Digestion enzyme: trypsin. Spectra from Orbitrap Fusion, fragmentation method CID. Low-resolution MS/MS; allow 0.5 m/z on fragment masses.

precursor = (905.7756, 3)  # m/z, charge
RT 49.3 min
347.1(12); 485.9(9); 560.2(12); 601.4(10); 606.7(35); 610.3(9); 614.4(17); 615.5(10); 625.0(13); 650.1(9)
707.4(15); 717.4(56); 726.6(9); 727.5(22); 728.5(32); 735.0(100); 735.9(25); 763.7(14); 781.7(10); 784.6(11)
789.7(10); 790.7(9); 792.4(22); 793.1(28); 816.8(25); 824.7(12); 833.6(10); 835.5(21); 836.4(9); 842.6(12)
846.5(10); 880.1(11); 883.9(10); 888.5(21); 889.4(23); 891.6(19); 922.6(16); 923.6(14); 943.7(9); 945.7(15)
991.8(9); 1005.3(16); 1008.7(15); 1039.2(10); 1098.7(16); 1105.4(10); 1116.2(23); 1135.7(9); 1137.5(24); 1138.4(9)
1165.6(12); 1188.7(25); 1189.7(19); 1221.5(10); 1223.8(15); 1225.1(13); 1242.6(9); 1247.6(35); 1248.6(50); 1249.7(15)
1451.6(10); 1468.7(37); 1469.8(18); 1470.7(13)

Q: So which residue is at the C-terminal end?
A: Arginine (R).

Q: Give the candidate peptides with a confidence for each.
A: IRTGQYEGNEVPYASQSQFNVDGR 99%

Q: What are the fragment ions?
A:
  347.1 y3+
  560.2 y5+
  707.4 y6+
  735.0 y13++
  784.6 y14++
  833.6 b15++
  835.5 y7+
  836.4 y7+ iso1
  888.5 b8-NH3+ or b16-H2O++
  922.6 y8+
  1005.3 b18++
  1135.7 b20++ or y20-H2O++
  1137.5 y10+
  1138.4 y10+ iso1
  1223.8 y22++
  1242.6 b22++
  1247.6 b11+
  1451.6 y13-NH3+
  1468.7 y13+
  1469.8 y13+ iso1